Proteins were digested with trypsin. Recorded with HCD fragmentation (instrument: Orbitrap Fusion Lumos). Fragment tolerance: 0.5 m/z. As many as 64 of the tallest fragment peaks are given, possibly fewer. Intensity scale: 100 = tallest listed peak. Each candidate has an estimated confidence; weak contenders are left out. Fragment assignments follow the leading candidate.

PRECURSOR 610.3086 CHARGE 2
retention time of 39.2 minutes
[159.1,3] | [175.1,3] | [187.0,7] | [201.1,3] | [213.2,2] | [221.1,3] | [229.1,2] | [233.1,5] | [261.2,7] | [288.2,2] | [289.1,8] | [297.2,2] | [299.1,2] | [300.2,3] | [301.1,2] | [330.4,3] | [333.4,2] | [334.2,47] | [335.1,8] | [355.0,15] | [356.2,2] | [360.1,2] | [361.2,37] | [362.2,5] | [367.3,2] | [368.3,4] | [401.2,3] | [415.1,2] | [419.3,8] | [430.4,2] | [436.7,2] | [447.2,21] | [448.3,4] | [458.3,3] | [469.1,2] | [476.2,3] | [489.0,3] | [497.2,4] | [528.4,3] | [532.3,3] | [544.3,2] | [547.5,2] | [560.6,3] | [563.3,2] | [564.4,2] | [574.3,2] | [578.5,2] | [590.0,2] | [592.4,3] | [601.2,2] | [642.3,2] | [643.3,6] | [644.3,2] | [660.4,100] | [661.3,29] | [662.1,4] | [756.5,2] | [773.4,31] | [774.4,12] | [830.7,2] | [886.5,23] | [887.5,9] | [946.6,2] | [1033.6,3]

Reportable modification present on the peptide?
Modifications to report: none.

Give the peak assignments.
660.4 [y5], 334.2 [b3], 361.2 [y2], 773.4 [y6], 661.3 [y5 13C], 886.5 [y7], 447.2 [b4], 774.4 [y6 13C], 887.5 [y7 13C], 419.3 [a4], 187.0 [b2], 643.3 [y5-NH3], 362.2 [y2 13C], 448.3 [b4 13C], 476.2 [y3], 458.3 [y3-H2O], 175.1 [y1], 1033.6 [y8], 563.3 [y4], 644.3 [y5-NH3 13C]

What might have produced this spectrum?
DAFLIPSDWR [99%]

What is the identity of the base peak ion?
The ion y5 accounts for m/z 660.4: the last 5 residues (PSDWR), charge 1+.

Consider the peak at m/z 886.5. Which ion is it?
m/z 886.5 corresponds to y7, i.e. the last 7 residues (LIPSDWR), charge 1+.

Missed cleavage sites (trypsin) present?
There are none.